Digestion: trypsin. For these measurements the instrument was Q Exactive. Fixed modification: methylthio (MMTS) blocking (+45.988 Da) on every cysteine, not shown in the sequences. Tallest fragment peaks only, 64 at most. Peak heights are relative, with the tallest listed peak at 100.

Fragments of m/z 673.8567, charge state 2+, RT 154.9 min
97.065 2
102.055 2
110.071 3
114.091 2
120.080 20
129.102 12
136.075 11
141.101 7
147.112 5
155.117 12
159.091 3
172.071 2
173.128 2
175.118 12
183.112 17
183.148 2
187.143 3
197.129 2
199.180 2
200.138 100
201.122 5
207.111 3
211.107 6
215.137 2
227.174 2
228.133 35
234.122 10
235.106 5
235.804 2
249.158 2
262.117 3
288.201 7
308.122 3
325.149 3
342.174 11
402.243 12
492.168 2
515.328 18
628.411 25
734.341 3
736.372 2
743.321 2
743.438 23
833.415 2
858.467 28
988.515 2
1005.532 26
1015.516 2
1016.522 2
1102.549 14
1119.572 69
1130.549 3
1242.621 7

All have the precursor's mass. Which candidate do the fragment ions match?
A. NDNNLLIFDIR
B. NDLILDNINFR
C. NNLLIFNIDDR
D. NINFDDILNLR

Select D (NINFDDILNLR).

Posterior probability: 99%
Peak labels: 175.118 y1 +R | 288.201 y2 +L | 402.243 y3 +N | 515.328 y4 +L | 628.411 y5 +I | 743.438 y6 +D | 858.467 y7 +D | 1005.532 y8 +F | 1119.572 y9 +N | 228.133 b2 +NI | 342.174 b3 +N | 1102.549 y9-NH3 | 211.107 b2-NH3 | 325.149 b3-NH3 | 200.138 a2 | 199.180 int. IL-CO | 227.174 int. IL | 234.122 int. NF-CO | 262.117 int. NF | 492.168 int. NFDD | 120.080 imm F